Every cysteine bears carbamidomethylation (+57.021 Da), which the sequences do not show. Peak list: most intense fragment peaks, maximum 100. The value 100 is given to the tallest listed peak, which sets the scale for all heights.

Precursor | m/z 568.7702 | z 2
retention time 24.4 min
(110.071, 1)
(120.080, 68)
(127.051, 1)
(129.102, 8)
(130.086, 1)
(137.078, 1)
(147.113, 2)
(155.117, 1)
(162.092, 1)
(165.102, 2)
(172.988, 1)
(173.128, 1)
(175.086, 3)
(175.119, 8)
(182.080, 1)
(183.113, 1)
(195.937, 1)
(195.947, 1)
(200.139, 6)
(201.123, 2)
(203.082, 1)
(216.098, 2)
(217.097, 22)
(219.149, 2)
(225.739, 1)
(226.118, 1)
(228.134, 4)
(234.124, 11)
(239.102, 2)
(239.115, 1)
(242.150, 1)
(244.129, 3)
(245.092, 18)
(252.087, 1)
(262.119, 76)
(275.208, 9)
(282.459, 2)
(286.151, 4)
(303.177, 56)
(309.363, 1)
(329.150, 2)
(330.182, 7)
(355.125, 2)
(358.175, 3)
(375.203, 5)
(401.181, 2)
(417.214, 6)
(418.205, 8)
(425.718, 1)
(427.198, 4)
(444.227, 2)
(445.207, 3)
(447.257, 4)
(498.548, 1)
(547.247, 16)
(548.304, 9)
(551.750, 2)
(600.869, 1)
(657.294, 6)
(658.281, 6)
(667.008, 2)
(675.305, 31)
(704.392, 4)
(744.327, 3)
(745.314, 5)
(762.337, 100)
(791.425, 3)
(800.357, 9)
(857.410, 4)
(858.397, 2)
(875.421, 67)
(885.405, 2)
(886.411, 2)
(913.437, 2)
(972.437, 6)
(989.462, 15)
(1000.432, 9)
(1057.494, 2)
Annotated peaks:
- 120.080: imm F
- 173.128: internal-LS-CO
- 175.119: y1
- 183.113: internal-LS-H2O
- 200.139: internal-NL-CO
- 201.123: internal-LS
- 216.098: internal-SQ
- 228.134: internal-NL
- 234.124: a2
- 245.092: b2-NH3
- 262.119: b2
- 286.151: y2-NH3
- 303.177: y2
- 329.150: y5-H2O++
- 358.175: b3-NH3
- 375.203: b3
- 401.181: y3-NH3
- 418.205: y3
- 444.227: b4-H2O
- 445.207: b4-NH3
- 547.247: y4
- 657.294: y5-H2O
- 658.281: y5-NH3
- 675.305: y5
- 744.327: y6-H2O
- 745.314: y6-NH3
- 762.337: y6
- 857.410: y7-H2O
- 858.397: y7-NH3
- 875.421: y7
- 972.437: y8-NH3
- 989.462: y8
Putative peptide: FNLSQEDQR
Estimated probability: 0.99
Theoretical neutral mass: 1135.5258 Da; Share of listed intensity explained: 79%; Backbone bonds with an ion: 8 of 8; Protein match: Uncharacterized protein (Fjoh_2067, A5FI73); Organism: Flavobacterium johnsoniae; Observed mass: 1135.526 Da; Order not fixed by the main ion series: none

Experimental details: organism=Flavobacterium johnsoniae UW101. Conditions of this sample: strain: UW101; extract: SDS-PAGE gel bands, trypsin digest. Digestion was done with trypsin. MS used: Orbitrap Fusion Lumos.